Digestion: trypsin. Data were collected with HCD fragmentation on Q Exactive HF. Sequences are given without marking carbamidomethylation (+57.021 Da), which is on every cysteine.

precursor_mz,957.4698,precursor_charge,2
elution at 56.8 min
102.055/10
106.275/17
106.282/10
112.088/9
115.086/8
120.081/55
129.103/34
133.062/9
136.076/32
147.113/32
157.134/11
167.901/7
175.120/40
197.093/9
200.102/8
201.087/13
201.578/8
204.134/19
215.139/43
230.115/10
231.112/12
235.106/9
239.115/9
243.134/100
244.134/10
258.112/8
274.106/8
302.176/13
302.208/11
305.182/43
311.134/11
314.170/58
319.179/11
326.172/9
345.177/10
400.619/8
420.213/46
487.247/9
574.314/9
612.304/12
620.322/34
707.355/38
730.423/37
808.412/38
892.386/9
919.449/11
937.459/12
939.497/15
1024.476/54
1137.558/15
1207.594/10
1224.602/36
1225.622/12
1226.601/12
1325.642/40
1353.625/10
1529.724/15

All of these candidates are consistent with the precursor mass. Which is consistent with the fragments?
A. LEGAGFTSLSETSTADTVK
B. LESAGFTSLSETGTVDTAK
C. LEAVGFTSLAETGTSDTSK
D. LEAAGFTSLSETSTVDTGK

Answer: D, LEAAGFTSLSETSTVDTGK. Matched b and y ions per candidate: 2 for A, 2 for B, 3 for C and 16 for D.

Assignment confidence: confident
Peak annotations: b2 (243.13), b3 (314.17), imm(F) (120.08), y10 (1024.48), y4 (420.21), a2 (215.14), y3 (305.18), y13 (1325.64), y7 (707.36), y8 (808.41), y12 (1224.60), y1-H2O (129.10), y6 (620.32), y1 (147.11), y2 (204.13), y15 (1529.72), y11 (1137.56), internal EA (201.09), y9 (937.46), y9-H2O (919.45), b12 (1207.59), imm(E) (102.06), internal AAG (200.10)